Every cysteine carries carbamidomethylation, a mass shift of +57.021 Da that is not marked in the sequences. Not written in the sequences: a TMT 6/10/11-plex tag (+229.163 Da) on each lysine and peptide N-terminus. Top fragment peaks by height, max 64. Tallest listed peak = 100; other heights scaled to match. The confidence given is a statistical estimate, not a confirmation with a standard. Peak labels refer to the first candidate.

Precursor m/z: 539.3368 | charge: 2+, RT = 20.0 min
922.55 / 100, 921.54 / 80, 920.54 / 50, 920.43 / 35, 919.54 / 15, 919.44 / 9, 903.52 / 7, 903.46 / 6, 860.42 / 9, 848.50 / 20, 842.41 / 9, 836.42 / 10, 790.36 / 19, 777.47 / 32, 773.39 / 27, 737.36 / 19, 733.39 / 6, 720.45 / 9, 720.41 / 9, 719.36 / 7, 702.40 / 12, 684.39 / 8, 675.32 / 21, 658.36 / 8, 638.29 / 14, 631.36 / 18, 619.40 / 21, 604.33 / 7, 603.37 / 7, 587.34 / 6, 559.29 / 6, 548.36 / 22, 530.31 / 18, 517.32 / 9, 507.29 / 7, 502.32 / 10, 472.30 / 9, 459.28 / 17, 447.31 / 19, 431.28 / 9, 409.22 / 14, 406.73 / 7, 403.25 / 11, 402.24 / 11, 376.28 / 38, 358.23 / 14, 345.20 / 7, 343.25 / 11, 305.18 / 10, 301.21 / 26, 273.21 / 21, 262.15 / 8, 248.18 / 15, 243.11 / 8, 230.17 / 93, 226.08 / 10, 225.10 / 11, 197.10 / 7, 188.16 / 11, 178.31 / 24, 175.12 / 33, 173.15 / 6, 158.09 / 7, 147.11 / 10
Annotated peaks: 376.28: y1, 447.31: y2, 548.36: y3, 619.40: y4, 720.45: y5, 777.47: y6, 301.21: b1, 358.23: b2, 459.28: b3, 530.31: b4, 631.36: b5, 702.40: b6, 684.39: b6-H2O, 273.21: a1, 431.28: a3, 502.32: a4, 603.37: a5, 230.17: cleaved tag
What it could be:
1. AGTATAK (prob. 0.99)
Modifications: only the fixed ones
Molecular formula: C41[13C]8H86N10[15N]2O14
Precursor error: -0.5 ppm
Intensity explained: 35%
Bond coverage: 6 of 6
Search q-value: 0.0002
From protein: Histone H1.4 (H1-4, P43274)
Residues: 142-148
Neutral mass: 1076.659 Da

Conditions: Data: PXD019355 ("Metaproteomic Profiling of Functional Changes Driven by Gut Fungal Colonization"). Material from Mus musculus was analysed. Sample details: material: jejunal tissue. Cleaved with trypsin. Measured on Orbitrap Fusion Lumos (HCD).